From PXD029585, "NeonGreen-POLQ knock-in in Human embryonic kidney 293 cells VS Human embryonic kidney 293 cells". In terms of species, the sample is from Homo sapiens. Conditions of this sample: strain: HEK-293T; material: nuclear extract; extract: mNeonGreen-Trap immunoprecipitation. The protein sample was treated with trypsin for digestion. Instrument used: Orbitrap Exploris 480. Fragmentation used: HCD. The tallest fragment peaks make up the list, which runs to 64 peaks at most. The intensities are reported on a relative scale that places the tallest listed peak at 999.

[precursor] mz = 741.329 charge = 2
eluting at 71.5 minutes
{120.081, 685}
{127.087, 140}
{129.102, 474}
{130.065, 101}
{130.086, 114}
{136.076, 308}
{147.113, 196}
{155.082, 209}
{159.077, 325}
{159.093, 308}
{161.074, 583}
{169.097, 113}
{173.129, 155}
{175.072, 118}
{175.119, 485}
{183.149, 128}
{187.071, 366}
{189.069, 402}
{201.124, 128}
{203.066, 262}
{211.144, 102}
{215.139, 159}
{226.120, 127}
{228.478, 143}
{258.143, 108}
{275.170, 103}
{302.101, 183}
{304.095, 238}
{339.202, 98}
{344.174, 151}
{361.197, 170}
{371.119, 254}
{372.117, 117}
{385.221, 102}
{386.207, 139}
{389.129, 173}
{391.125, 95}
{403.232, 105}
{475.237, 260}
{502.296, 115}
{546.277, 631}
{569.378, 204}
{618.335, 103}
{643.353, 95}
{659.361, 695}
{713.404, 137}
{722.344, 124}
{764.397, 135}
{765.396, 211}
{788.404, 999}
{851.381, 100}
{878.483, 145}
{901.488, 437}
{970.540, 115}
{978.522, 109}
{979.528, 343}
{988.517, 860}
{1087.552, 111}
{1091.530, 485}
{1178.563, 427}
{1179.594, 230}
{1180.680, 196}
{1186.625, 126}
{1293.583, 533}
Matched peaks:
m/z 175.12: y1
m/z 361.20: y2
m/z 475.24: y3
m/z 546.28: y4
m/z 659.36: y5
m/z 788.40: y6
m/z 901.49: y7
m/z 988.52: y8
m/z 1091.53: y9
m/z 1178.56: y10
m/z 1293.58: y11
m/z 189.07: b2
m/z 304.10: b3
m/z 391.13: b4
m/z 344.17: y2-NH3
m/z 161.07: a2
m/z 173.13: internal SL-CO
m/z 175.07: internal DS-CO
m/z 201.12: internal SL
m/z 203.07: internal DS
m/z 159.09: imm. W
Candidate: GMDSCSLEIANWR (secure, 99%)
Mods: none | Formula: C61H96N18O21S2 | Monoisotopic mass: 1480.6439 Da | Species: Homo sapiens | Stretches of unproven order: G1-M2